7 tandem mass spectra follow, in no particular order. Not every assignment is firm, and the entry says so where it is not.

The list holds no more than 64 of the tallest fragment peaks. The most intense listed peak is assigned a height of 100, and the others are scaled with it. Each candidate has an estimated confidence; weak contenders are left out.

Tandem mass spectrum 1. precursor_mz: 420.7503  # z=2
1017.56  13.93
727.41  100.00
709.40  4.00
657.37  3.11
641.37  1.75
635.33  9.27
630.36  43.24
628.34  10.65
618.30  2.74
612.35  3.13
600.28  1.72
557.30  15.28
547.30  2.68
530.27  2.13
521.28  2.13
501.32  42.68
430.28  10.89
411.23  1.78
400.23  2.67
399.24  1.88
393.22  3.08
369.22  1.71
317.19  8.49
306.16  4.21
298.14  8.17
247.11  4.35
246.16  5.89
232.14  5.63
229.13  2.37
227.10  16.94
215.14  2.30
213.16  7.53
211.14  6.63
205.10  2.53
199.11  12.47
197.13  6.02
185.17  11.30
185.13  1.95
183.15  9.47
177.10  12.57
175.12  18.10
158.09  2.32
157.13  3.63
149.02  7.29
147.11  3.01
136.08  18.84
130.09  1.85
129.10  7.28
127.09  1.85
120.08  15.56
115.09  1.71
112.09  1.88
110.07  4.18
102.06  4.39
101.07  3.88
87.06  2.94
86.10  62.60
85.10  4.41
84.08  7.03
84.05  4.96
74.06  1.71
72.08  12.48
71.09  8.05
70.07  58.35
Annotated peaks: 175.12: y1 +R, 246.16: y2 +A, 317.19: y3 +A, 430.28: y4 +I, 501.32: y5 +A, 630.36: y6 +E, 727.41: y7 +P, 211.14: b2 +LP, 411.23: b4 +EA, 158.09: y1-NH3, 229.13: y2-NH3, 612.35: y6-H2O, 709.40: y7-H2O, 183.15: a2, 157.13: int AI-CO, 185.13: int AI, 199.11: int PE-CO, 227.10: int PE, 298.14: int PEA, 70.07: Imm-P, 84.05: Imm-E-H2O, 86.10: Imm-L/I, 102.06: Imm-E, 112.09: Imm-R-NH3
What it could be: {"LPEAIAAR": "high, 99%"}
PTMs: none
Error: -0.5 ppm
Share of listed intensity explained: 65%
Order taken from the database: none

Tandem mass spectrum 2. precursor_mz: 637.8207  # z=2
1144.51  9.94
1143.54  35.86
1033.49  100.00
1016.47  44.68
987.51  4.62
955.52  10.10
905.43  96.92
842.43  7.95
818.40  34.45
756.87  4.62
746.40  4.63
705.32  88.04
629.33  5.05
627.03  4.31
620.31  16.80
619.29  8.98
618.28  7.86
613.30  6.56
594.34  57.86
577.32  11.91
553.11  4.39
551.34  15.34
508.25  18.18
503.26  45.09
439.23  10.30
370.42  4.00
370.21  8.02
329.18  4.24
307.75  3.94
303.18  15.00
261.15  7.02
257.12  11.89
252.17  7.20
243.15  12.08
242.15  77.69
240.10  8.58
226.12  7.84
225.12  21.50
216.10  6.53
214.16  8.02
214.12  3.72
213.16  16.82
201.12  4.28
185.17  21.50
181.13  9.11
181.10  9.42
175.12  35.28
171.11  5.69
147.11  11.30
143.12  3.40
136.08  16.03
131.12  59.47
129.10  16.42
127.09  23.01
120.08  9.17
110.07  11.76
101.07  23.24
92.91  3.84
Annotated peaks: none
What it could be: unidentified

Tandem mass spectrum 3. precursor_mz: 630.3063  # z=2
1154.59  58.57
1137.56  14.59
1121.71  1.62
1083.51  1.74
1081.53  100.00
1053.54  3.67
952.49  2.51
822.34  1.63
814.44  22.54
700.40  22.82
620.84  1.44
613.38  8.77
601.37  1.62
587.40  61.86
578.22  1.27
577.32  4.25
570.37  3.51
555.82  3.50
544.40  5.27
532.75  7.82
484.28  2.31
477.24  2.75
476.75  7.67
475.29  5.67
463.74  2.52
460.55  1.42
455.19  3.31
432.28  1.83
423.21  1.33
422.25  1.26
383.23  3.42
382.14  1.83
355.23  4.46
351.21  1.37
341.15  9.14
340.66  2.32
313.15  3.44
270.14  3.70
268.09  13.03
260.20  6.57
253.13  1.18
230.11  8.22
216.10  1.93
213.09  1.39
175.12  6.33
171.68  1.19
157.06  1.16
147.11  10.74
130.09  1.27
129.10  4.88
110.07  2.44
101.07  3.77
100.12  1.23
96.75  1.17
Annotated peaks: none
What it could be: no peptide assigned

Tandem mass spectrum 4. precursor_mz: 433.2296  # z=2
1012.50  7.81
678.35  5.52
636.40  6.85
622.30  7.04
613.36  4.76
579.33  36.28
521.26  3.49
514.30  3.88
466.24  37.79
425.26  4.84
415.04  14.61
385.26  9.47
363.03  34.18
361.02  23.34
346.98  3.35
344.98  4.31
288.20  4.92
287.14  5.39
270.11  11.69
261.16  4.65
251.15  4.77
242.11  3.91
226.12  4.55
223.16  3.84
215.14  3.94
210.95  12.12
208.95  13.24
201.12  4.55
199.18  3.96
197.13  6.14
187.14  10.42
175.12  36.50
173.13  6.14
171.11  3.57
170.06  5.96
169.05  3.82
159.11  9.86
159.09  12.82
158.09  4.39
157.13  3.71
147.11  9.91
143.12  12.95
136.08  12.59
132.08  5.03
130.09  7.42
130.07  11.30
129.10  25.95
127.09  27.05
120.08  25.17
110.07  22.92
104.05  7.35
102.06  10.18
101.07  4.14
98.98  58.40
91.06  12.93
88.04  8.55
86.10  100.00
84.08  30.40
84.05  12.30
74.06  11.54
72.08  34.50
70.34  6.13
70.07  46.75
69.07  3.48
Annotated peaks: none
What it could be: none found

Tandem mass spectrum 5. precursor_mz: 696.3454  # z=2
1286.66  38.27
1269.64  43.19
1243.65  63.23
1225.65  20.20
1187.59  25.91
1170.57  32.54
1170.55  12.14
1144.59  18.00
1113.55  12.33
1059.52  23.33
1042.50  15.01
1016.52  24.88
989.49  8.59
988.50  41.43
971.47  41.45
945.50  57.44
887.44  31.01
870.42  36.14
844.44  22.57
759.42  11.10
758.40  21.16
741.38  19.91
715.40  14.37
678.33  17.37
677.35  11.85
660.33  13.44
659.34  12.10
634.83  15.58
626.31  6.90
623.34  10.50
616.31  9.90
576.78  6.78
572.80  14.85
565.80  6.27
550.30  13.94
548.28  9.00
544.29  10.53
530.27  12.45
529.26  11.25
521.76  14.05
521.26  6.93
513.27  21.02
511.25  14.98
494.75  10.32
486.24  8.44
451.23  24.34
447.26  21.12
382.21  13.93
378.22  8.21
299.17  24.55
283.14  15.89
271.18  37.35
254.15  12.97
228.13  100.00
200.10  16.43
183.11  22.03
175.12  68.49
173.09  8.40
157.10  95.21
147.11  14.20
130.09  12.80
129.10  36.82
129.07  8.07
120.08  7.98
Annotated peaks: none
What it could be: unassigned

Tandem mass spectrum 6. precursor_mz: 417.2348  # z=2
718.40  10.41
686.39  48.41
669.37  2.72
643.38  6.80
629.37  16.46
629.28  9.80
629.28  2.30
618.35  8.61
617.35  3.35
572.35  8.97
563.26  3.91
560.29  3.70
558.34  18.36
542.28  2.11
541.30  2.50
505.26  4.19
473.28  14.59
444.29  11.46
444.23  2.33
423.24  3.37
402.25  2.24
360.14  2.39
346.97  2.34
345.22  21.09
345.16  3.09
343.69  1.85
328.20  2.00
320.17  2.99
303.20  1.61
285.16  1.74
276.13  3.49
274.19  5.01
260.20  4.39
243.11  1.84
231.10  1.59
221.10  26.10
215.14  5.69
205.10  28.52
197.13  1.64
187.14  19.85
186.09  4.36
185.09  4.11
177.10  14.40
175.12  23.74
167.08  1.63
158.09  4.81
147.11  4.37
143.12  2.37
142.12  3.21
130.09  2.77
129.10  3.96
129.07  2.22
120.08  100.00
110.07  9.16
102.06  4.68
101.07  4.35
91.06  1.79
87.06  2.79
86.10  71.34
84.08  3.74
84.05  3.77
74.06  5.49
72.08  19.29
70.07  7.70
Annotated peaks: 175.12: y1 +R, 274.19: y2 +V, 345.22: y3 +A, 444.29: y4 +V, 558.34: y5 +N, 629.37: y6 +A, 686.39: y7 +G, 205.10: b2 +FG, 276.13: b3 +A, 158.09: y1-NH3, 328.20: y3-NH3, 669.37: y7-NH3, 177.10: a2, 101.07: int GA-CO, 129.07: int GA, 186.09: int AN, 243.11: int GAN, 285.16: int ANV, 72.08: Imm-V, 87.06: Imm-N, 120.08: Imm-F
What it could be: {"FGANVAVR": "high, 99%"}
PTMs: none
Error: -0.6 ppm
Share of listed intensity explained: 54%
Order taken from the database: none

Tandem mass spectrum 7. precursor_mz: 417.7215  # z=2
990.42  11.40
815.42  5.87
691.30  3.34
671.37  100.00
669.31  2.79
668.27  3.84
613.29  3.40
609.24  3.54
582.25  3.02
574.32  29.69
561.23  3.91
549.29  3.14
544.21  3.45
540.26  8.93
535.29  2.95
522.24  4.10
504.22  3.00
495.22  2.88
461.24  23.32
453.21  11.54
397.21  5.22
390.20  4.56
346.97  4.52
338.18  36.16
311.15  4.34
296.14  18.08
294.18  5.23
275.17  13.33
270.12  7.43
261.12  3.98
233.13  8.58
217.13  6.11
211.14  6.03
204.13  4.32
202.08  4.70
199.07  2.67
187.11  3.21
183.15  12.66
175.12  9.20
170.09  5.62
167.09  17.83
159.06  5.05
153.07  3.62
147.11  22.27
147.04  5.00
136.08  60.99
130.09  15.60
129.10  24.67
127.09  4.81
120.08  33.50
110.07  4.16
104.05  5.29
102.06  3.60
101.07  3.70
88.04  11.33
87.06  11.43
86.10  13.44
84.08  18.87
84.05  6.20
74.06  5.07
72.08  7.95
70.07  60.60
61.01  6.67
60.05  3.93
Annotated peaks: 147.11: y1 +K, 275.17: y3 +GA, 390.20: y4 +D, 461.24: y5 +A, 574.32: y6 +L, 671.37: y7 +P, 261.12: b2 +YP, 129.10: y1-H2O, 130.09: y1-NH3, 233.13: a2, 183.15: int PL-CO, 211.14: int PL, 397.21: int PLAD, 70.07: Imm-P, 84.08: Imm-K-NH3, 86.10: Imm-L/I, 88.04: Imm-D, 136.08: Imm-Y
What it could be: {"YPLADGAK": "fairly high, 95%"}
PTMs: none
Error: +0.2 ppm
Share of listed intensity explained: 58%
Order taken from the database: G6-A7

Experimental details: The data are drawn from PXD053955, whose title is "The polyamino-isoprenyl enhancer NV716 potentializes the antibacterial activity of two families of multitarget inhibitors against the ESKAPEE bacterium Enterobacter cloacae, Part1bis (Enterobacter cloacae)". Species of origin: Enterobacter cloacae. The peptides come from proteins digested with trypsin. For these measurements the instrument was Q Exactive Plus. Charge deconvolution was applied to those fragments whose charge was readable.